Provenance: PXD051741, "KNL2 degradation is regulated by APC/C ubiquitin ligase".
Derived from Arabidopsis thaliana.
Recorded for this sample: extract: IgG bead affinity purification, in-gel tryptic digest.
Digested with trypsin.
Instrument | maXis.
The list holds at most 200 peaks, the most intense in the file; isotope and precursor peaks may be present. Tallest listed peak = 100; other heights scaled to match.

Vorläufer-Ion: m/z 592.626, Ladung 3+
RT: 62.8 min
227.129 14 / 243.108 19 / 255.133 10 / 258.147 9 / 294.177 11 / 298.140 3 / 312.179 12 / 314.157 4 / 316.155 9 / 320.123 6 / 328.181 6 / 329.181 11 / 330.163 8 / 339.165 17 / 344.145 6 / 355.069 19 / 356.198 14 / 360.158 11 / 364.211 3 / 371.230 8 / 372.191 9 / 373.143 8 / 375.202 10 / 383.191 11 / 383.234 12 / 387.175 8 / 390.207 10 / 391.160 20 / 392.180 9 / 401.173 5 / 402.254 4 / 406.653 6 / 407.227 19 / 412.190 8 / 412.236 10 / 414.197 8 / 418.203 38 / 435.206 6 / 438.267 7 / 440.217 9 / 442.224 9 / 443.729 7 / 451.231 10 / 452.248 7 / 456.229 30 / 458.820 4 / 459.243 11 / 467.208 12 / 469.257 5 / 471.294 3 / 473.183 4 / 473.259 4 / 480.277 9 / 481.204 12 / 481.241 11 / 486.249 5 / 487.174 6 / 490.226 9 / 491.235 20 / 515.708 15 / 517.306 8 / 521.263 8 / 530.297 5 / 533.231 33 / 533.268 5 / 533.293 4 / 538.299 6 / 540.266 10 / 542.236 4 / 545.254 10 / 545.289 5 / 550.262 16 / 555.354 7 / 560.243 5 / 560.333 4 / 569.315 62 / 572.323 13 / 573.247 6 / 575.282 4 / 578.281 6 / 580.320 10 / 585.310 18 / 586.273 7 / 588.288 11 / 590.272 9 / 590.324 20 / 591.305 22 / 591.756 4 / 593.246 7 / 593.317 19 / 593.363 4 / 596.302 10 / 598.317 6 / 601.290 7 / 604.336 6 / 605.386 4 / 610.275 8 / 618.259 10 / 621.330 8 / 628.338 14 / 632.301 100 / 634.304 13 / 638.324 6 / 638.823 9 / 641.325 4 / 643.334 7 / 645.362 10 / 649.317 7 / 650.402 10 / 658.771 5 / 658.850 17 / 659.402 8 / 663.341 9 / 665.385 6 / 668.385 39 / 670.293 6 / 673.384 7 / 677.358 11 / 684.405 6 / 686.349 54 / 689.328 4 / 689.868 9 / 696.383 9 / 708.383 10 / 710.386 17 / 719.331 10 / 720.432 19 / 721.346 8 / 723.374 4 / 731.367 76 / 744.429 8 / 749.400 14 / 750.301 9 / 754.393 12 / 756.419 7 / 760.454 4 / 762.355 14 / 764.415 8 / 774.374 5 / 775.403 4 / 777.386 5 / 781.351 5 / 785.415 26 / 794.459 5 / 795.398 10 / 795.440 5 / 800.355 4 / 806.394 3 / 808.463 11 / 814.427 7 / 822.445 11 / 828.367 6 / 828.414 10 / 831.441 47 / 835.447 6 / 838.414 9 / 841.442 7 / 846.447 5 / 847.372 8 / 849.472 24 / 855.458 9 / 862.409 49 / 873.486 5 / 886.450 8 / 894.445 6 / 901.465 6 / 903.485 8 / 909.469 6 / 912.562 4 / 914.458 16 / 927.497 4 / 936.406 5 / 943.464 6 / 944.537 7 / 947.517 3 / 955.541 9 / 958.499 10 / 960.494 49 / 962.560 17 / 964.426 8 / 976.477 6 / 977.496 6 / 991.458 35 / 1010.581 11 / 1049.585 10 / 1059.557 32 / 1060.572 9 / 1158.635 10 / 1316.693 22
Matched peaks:
  418.203 y3+
  533.231 y4+
  632.301 y5+
  731.367 y6+
  862.409 y7+
  991.458 y8+
  375.202 b4+
  490.226 b5+
  686.349 b7+
  785.415 b8+
  914.458 b9+
  401.173 y3-NH3+
  777.386 y14-H2O++
  806.394 y15-NH3++
  360.158 int VEM
  383.191 int AVDP
Best match: FGAVDPVVEMVVDNER (0.99)
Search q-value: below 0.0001; Order not fixed by the main ion series: F1-V4, P6-V7, N14-R16